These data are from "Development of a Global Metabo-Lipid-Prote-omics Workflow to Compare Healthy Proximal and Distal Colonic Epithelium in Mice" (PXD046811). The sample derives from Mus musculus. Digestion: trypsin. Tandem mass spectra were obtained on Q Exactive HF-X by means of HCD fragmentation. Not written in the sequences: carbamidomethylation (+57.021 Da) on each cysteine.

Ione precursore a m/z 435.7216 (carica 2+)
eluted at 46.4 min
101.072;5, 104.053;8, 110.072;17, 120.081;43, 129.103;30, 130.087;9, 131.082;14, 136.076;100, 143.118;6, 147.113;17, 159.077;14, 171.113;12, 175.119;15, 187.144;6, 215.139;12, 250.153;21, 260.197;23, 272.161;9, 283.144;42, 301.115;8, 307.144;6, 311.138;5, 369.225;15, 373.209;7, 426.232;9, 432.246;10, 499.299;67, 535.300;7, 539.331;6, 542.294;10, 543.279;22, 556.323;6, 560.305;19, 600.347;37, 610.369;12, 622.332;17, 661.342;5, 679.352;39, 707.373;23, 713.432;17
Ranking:
1. YFQGDLK [0.99]
Modified residues: none | Error: +0.4 ppm | Intensity explained: 49% | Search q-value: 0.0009 | Order taken from the database: G4-D5
Ions assigned:
m/z 136.076: Y immonium
m/z 120.081: F immonium
m/z 283.144: a2
m/z 129.103: y1-H2O
m/z 260.197: y2
m/z 707.373: y6
m/z 543.279: y5-NH3
m/z 560.305: y5
m/z 147.113: y1
m/z 432.246: y4
m/z 542.294: y5-H2O
m/z 130.087: y1-NH3
m/z 301.115: int QGD
m/z 311.138: b2
m/z 101.072: Q immonium
Likely also present: SAITPGGLR, charge 2, m/z 436.25; its peaks: b2 159.077, y1 175.119, b3 272.161, b4 373.209, y5 499.299, y6 600.347, y7 713.432